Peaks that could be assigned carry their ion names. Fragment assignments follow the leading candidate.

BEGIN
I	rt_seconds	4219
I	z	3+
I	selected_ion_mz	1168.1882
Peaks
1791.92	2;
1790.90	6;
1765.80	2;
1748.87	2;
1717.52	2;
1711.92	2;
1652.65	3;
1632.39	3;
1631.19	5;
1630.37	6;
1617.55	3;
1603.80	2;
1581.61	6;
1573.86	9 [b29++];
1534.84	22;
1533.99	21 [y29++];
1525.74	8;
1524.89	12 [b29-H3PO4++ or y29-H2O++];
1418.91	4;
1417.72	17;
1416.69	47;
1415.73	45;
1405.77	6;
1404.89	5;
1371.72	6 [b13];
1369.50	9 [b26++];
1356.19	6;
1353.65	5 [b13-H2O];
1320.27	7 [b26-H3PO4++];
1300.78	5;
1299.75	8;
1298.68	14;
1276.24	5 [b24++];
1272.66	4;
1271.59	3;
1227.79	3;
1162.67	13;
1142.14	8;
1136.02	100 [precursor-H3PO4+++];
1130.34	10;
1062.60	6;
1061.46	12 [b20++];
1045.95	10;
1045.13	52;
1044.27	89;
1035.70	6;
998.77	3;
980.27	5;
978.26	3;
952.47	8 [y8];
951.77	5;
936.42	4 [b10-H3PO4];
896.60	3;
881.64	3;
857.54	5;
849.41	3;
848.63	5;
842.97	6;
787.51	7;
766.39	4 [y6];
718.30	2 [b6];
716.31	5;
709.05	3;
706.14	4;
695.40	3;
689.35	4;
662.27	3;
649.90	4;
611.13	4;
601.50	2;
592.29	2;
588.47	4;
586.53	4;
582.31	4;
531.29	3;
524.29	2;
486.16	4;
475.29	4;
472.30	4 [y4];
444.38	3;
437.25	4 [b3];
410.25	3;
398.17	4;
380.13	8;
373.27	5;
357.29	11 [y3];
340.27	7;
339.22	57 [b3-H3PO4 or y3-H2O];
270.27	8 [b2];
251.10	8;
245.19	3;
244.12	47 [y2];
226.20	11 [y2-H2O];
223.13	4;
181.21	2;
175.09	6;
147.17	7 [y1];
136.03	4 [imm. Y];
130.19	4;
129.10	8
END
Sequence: RLS(ph)PPSSSAASSYSFSDLNSTRGDADMYDLPK, fairly high, 95%
Modified residues: phosphorylation on S3
Chemical formula: C145H225N40O57PS
Calculated mass: 3501.5396 Da
Precursor mass error: +0.9 ppm
Matched intensity: 37%
Protein match: Emerin (EMD, P50402)
Neutral mass: 3501.543 Da
Stretches of unproven order: R1-L2, P4-S6, S7-Y13, S14-S20, T21-D24, A25-D26, M27-Y28

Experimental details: The origin of the sample is Homo sapiens. The study asks whether the two splice isoforms of CDC42, the ubiquitous (CDC42u) and the brain isoform (CDC42b), bind different partners. GFP-tagged constitutively active forms of each isoform, and a GFP-only control, were expressed in HEK cells and pulled down with GFP-Trap beads. Co-precipitated proteins were identified by LC-MS/MS with 4 replicates per condition. Enzymatic digestion was performed using trypsin. Spectra were recorded on Orbitrap Fusion using HCD fragmentation. The fragment scans are low resolution (about ±0.5 m/z).